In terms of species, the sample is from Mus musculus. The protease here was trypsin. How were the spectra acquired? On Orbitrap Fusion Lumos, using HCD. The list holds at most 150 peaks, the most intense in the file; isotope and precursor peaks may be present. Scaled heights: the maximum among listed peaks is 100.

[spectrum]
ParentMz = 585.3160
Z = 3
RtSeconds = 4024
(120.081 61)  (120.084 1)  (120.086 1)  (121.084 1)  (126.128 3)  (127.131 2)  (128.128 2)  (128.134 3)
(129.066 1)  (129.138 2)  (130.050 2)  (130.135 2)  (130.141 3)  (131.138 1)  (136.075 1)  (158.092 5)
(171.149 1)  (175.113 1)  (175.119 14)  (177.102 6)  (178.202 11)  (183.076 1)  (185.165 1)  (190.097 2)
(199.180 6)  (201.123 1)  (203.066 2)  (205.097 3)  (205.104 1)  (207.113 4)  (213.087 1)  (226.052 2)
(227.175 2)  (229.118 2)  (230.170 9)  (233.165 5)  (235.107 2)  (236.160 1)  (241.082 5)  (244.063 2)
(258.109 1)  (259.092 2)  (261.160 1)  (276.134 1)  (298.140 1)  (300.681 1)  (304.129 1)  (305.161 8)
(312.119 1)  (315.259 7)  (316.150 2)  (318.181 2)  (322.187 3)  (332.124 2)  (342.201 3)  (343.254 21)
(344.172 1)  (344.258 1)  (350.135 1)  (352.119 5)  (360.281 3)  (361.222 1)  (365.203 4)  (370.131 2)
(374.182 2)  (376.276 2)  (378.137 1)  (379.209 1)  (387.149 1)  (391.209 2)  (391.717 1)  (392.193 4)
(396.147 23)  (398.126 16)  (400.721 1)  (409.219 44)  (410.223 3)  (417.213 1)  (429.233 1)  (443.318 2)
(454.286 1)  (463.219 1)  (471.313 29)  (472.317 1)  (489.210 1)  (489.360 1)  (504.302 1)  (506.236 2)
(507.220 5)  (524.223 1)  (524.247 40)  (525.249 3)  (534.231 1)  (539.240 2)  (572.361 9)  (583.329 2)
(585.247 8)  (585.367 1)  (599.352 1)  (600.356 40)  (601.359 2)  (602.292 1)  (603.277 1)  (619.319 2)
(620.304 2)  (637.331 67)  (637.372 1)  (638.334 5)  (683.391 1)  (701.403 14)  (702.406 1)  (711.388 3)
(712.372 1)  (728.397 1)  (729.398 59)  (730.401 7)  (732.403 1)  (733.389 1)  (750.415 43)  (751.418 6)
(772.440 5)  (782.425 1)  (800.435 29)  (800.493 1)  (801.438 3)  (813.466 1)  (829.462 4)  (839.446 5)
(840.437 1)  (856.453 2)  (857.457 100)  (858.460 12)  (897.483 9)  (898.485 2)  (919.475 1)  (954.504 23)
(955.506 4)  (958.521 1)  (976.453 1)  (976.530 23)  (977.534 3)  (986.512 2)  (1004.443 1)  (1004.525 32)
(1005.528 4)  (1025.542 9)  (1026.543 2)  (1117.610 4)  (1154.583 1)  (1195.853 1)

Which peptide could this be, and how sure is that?
[TMT6plex]-IQEEAGFLIDSFR
P(correct): 99%

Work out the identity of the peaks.
857.457 b6; 637.331 y5; 120.081 immonium F; 729.398 b4; 409.219 y3; 750.415 y6; 524.247 y4; 600.356 b3; 1004.525 b7; 471.313 b2; 800.435 b5; 954.504 y8; 976.530 a7; 343.254 b1; 701.403 a4; 175.119 y1; 858.460 b6 iso1; 1025.542 y9; 572.361 a3; 230.170 cleaved tag; 897.483 y7; 305.161 y2-17; 730.401 b4 iso1; 315.259 a1; 177.102 internal GF-28; 199.180 internal LI-28; 751.418 y6 iso1; 241.082 internal EE-18; 507.220 y4-17; 772.440 a5; 233.165 internal FL-28; 638.334 y5 iso1; 158.092 y1-17; 839.446 b6-18; 1005.528 b7 iso1; 207.113 internal SF-28; 392.193 y3-17; 1117.610 b8; 955.506 y8 iso1; 829.462 a6; 525.249 y4 iso1; 322.187 y2; 801.438 b5 iso1; 977.534 a7 iso1; 711.388 b4-18; 205.097 internal GF; 410.223 y3 iso1; 130.141 reporter; 126.128 reporter; 128.134 reporter; 342.201 internal LID; 986.512 b7-18; 129.138 reporter; 229.118 internal ID; 601.359 b3 iso1; 259.092 internal EE; 127.131 reporter; 620.304 y5-17; 583.329 b3-17; 391.209 y3-18; 235.107 internal SF; 443.318 a2; 316.150 internal IDS; 318.181 internal GFL; 227.175 internal LI; 898.485 y7 iso1; 203.066 internal DS; 128.128 reporter; 506.236 y4-18; 1026.543 y9 iso1; 130.135 reporter; 332.124 internal DSF-18; 619.319 y5-18; 276.134 internal AGF; 472.317 b2 iso1; 429.233 internal LIDS; 782.425 b5-18; 454.286 b2-17; 733.389 y6-17; 298.140 internal IDS-18; 261.160 internal FL; 732.403 y6-18; 121.084 immonium F iso1; 702.406 a4 iso1; 131.138 reporter; 840.437 b6-17; 387.149 internal QEE; 1154.583 y10; 258.109 internal QE; 463.219 internal IDSF; 712.372 b4-17; 344.258 b1 iso1; 350.135 internal DSF; 201.123 internal ID-28; 129.066 internal AG

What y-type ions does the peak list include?
y1, y2, y3, y4, y5, y6, y7, y8, y9 and y10.

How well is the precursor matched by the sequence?
Against the calculated m/z of 585.3156, the error is +0.7 ppm.